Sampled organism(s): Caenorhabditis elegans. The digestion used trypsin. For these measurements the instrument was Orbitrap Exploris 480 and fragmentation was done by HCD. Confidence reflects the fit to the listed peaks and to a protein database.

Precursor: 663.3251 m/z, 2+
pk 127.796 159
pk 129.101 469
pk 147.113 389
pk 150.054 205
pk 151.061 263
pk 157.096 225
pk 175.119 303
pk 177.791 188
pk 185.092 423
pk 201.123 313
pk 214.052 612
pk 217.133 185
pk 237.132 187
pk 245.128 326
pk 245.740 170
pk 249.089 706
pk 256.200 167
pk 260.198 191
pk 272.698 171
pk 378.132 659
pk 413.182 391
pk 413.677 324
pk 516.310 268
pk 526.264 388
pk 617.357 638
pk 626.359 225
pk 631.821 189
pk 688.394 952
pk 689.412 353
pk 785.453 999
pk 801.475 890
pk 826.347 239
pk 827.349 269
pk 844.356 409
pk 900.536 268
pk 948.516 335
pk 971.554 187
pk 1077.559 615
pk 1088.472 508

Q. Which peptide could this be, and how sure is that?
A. TM[+15.9949]EYPWEIIK - 99%

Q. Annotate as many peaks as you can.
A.
mz,ion
147.11,y1
260.20,y2
688.39,y5
785.45,y6
948.52,y7
1077.56,y8
249.09,b2
378.13,b3
129.10,y1-18
185.09,b2-64
413.18,PWE internal
526.26,PWEI internal

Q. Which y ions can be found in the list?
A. y1, y2, y5, y6, y7 and y8.